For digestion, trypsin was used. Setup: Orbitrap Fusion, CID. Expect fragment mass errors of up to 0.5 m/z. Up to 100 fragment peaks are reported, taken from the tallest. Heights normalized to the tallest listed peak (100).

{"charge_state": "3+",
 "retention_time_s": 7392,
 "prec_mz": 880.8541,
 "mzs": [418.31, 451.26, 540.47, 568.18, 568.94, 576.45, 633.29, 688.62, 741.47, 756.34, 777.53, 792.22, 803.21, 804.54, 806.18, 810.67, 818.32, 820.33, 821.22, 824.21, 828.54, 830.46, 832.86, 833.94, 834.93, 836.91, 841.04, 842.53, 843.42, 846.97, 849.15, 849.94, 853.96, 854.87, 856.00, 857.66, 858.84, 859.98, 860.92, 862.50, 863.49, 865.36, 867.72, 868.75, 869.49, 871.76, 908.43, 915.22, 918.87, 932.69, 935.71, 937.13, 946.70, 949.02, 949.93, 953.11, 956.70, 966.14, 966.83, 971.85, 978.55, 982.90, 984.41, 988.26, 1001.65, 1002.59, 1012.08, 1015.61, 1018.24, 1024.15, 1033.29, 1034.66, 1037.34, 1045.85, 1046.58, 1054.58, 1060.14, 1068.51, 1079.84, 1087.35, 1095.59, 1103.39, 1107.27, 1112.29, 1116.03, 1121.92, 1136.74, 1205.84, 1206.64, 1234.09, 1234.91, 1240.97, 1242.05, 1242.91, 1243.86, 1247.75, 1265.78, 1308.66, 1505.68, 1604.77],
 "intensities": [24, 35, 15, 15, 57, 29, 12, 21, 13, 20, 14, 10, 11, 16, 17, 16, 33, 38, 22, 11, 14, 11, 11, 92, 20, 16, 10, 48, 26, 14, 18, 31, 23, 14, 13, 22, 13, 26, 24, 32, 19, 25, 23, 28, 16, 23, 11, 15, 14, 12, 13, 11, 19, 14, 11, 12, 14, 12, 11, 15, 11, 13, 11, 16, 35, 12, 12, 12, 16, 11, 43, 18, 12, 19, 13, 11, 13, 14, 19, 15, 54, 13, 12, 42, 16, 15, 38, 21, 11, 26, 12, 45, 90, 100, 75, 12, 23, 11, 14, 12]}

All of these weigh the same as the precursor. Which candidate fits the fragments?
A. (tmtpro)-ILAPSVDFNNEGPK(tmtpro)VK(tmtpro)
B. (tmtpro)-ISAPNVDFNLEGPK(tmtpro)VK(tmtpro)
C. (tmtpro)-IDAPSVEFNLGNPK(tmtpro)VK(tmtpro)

B, (tmtpro)-ISAPNVDFNLEGPK(tmtpro)VK(tmtpro).

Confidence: 0.99
Explained peaks:
568.94 y5++
1095.59 b15++
1033.29 y13++
1112.29 y15++
1136.74 y5
820.33 y9++
451.26 y1
1001.65 b7
576.45 b3
418.31 b1
1265.78 y6
688.62 b10++
1079.84 y4
1002.59 b7 M+1